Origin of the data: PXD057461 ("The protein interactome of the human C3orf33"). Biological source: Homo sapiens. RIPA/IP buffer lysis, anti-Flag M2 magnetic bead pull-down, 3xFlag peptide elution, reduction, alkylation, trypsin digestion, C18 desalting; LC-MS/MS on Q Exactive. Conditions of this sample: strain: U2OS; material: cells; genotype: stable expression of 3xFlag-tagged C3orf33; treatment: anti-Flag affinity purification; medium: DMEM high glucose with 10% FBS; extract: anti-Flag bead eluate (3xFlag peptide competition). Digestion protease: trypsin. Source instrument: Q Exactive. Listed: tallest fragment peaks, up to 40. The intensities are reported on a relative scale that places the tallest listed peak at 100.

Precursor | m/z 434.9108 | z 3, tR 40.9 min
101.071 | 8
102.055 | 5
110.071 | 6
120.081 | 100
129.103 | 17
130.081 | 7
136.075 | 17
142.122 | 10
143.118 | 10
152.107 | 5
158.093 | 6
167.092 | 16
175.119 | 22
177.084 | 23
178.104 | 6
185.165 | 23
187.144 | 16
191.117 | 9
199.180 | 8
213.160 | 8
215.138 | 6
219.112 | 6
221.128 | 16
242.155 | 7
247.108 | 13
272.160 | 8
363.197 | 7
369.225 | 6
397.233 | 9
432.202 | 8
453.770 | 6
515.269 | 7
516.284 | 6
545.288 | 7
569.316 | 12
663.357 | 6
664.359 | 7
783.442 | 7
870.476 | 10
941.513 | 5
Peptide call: LTFASTLSH(cam)LR
Match probability: 70%
Explained peaks: [(175.119, "y1"), (569.316, "y4"), (783.442, "y6"), (870.476, "y7"), (941.513, "y8"), (215.138, "b2"), (158.093, "y1-NH3"), (187.144, "a2"), (110.071, "imm(H)"), (120.081, "imm(F)")]